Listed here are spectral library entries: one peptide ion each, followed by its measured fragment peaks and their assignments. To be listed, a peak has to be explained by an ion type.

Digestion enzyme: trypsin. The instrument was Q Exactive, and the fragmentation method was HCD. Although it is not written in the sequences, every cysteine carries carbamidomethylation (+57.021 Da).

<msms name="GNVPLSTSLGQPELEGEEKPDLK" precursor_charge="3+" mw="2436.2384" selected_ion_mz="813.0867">
<mz>172.071 173.128 183.149 201.123 211.144 226.118 227.102 243.146 260.196 271.140 298.175 368.193 399.226 458.242 468.243 469.232 472.277 486.255 599.342 600.370 692.355 723.042 784.894 841.437 858.453 884.950 908.479 915.477 935.472 978.990 1035.535 1044.521 1075.050 1075.552 1084.060 1157.609 1383.699 1568.773</mz>
<intensity>98 32 31 17 22 9 6 14 36 25 11 5 7 6 5 5 25 5 6 10 30 53 19 10 4 14 6 20 19 50 15 12 6 9 100 7 58 13</intensity>
<ann>"b2" "internal LS-CO" "internal PL-CO" "internal LS" "internal PL" "internal QP" "internal PE" "a3" "y2" "b3" "internal PLS" "b4" "internal PLST" "y8^2" "internal QPEL" "internal PELE" "y4" "internal PLSTS" "internal PLSTSL" "y5" "y12^2" "y20^3" "y14^2" "y15^2" "y7" "y16^2" "b10-H2O" "y8" "y17^2" "y18^2" "y19^2" "y9" "y20-H2O^2" "y20-NH3^2" "y20^2" "y10" "y12" "y14"</ann>
</msms>
ID confidence: almost certain, 99%

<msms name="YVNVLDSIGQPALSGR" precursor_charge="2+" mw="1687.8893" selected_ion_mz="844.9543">
<mz>136.076 175.119 232.140 235.143 263.139 319.171 377.181 448.256 476.251 589.331 600.348 785.426 898.513 899.508 985.539 1100.565 1213.652</mz>
<intensity>72 72 36 29 22 26 82 27 36 100 82 97 26 29 40 82 77</intensity>
<ann>"immonium Y" "y1" "y2" "a2" "b2" "y3" "b3" "a4" "b4" "b5" "y6" "y8" "y9" "y9 isotope" "y10" "y11" "y12"</ann>
</msms>
ID confidence: almost certain, 99%

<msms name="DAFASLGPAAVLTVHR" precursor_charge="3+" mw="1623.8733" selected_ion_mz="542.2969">
<mz>120.081 159.076 175.119 187.071 226.118 240.134 254.150 272.160 297.154 306.141 312.179 334.138 411.248 482.290 510.800 512.295 567.348 610.859 625.378 646.380 724.448 795.482 866.530 963.573 1020.593</mz>
<intensity>100 21 19 15 6 5 4 6 7 4 6 14 5 23 29 16 5 12 30 9 20 13 6 16 14</intensity>
<ann>"immonium F" "a2" "y1" "b2" "internal GPA" "internal PAA" "internal ASL-H2O" "internal ASL" "internal GPAA" "a3" "y2" "b3" "y3" "y9^2" "y10^2" "y4" "y11^2" "y12^2" "y5" "y13^2" "y6" "y7" "y8" "y9" "y10"</ann>
</msms>
ID confidence: almost certain, 99%

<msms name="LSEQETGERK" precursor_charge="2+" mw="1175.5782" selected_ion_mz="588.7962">
<mz>84.045 84.081 86.097 101.072 101.108 102.055 129.102 130.086 147.113 173.128 183.113 189.086 199.071 201.123 217.082 240.097 258.107 303.214 312.154 330.167 345.140 415.213 415.704 424.215 458.227 479.733 488.738 489.277 523.248 523.742 532.254 579.792 719.367 847.427 976.471 1030.480</mz>
<intensity>11 60 51 11 5 15 69 5 15 28 20 3 4 28 10 13 13 19 26 6 6 11 12 17 6 53 41 19 5 6 100 52 62 54 45 5</intensity>
<ann>"immonium E-H2O" "immonium K-NH3" "immonium L/I" "immonium Q" "immonium K" "immonium E" "y1-H2O" "y1-NH3" "y1" "a2" "b2-H2O" "internal SE-CO" "internal SE-H2O" "b2" "internal SE" "internal EQ-H2O" "internal EQ" "y2" "b3-H2O" "b3" "internal SEQ" "y7-H2O^2" "y7-NH3^2" "y7^2" "b4" "y8-H2O^2" "y8^2" "y4" "y9-H2O^2" "y9-NH3^2" "y9^2" "precursor-H2O^2" "y6" "y7" "y8" "b9"</ann>
</msms>
ID confidence: almost certain, 99%

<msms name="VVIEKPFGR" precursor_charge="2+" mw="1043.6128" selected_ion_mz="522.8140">
<mz>84.045 84.081 86.097 102.055 120.081 171.149 175.119 185.165 199.144 213.160 215.139 240.135 243.133 258.145 302.682 312.227 342.203 367.204 398.238 423.744 441.270 473.279 476.262 604.356 733.398 846.482 945.552</mz>
<intensity>6 22 92 9 40 100 26 13 91 8 10 19 12 4 16 15 3 8 17 72 3 40 98 53 70 95 3</intensity>
<ann>"immonium E-H2O" "immonium K-NH3" "immonium L/I" "immonium E" "immonium F" "a2" "y1" "internal VI-CO" "b2" "internal VI" "internal IE-CO" "internal EK-H2O" "internal IE" "internal EK" "y5^2" "b3" "internal VIE" "y6^2" "b7-H2O^2" "y7^2" "b4" "y8^2" "y4" "y5" "y6" "y7" "y8"</ann>
</msms>
ID confidence: almost certain, 99%